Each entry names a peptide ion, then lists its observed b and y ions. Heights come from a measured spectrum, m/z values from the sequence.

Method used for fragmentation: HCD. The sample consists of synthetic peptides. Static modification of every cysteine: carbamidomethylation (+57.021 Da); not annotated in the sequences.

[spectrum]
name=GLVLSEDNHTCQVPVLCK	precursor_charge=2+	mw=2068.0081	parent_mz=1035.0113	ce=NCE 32
m/e       Rel. Int. Ion
=============================
147.11    11        y_1
171.11    13        b_2
270.18    43        b_3
307.14    69        y_2
420.23    48        y_3
519.30    7         y_4
616.35    100       y_5
677.81    8         b_12^2
678.33    5         y_11^2
715.42    8         y_6
775.87    4         b_14^2
843.88    8         y_14^2
900.42    9         y_15^2
965.47    12        b_9
1003.51   8         y_8
1066.52   10        b_10
1104.55   12        y_9
1226.55   6         b_11
1241.61   8         y_10
1354.61   23        b_12
1453.67   51        b_13
1470.68   9         y_12
1649.80   10        b_15
1686.76   12        y_14

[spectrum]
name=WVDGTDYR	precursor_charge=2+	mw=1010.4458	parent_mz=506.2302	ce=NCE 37
m/e       Rel. Int. Ion
=============================
175.12    13        y_1
338.18    100       y_2
453.21    3         y_3
554.26    1         y_4
611.28    38        y_5
726.31    48        y_6
825.37    21        y_7

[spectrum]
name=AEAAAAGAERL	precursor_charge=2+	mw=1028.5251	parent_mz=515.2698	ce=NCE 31
m/e       Rel. Int. Ion
=============================
201.09    52        b_2
272.12    68        b_3
288.20    5         y_2
308.67    4         y_6^2
343.16    35        b_4
344.19    2         y_7^2
379.71    1         y_8^2
414.20    24        b_5
417.25    8         y_3
485.24    10        b_6
488.28    10        y_4
542.26    2         b_7
545.30    91        y_5
616.34    100       y_6
687.38    88        y_7
758.42    55        y_8
829.45    39        y_9
958.50    2         y_10

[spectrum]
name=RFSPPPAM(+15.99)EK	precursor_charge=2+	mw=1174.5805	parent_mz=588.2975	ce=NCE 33
m/e       Rel. Int. Ion
=============================
147.11    49        y_1
276.16    39        y_2
293.16    46        b_5^2
304.18    9         b_2
341.69    26        b_6^2
377.21    29        b_7^2
391.21    44        b_3
393.20    3         y_7^2
423.19    27        y_3
450.72    14        b_8^2
488.26    11        b_4
494.23    5         y_4
510.25    3         y_9^2
515.24    2         b_9^2
585.31    19        b_5
591.28    19        y_5
682.37    6         b_6
688.33    13        y_6
753.40    100       b_7
785.39    25        y_7
872.42    5         y_8
900.44    29        b_8
1019.49   4         y_9
1029.48   19        b_9

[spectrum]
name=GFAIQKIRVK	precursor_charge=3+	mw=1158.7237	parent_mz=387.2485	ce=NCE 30
m/e       Rel. Int. Ion
=============================
147.11    4         y_1
205.10    17        b_2
276.13    4         b_3
386.26    16        y_6^2
402.28    9         y_3
442.81    25        y_7^2
478.32    100       y_8^2
515.37    24        y_4
643.46    35        y_5
771.52    34        y_6

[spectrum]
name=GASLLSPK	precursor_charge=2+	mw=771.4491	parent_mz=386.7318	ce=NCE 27
m/e       Rel. Int. Ion
=============================
129.07    51        b_2
147.11    10        y_1
216.10    19        b_3
244.17    84        y_2
279.19    3         y_5^2
322.70    3         y_6^2
329.18    4         b_4
331.20    61        y_3
444.28    85        y_4
557.37    31        y_5
644.40    100       y_6

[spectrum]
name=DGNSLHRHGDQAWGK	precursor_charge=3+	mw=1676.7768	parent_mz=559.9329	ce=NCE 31
m/e       Rel. Int. Ion
=============================
147.11    41        y_1
173.06    24        b_2
204.13    73        y_2
287.10    17        b_3
374.13    22        b_4
390.21    29        y_3
390.69    11        b_7^2
449.71    16        y_8^2
459.22    22        b_8^2
461.25    11        y_4
487.73    13        b_9^2
527.76    42        y_9^2
545.24    48        b_10^2
589.31    18        y_5
596.29    100       y_10^2
609.27    43        b_11^2
624.27    10        b_6
644.79    78        b_12^2
652.83    47        y_11^2
696.35    67        y_12^2
704.34    7         y_6
737.83    20        b_13^2
753.37    26        y_13^2
761.36    22        y_7
766.34    43        b_14^2
780.37    13        b_7
781.88    7         y_14^2
898.42    10        y_8
1089.48   4         b_10

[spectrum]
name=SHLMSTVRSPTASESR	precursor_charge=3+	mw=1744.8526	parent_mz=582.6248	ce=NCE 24
m/e       Rel. Int. Ion
=============================
225.10    52        b_2
262.15    11        y_2
338.18    22        b_3
469.22    4         b_4
639.33    22        y_12^2
704.85    52        y_13^2
742.86    7         b_14^2
761.39    100       y_14^2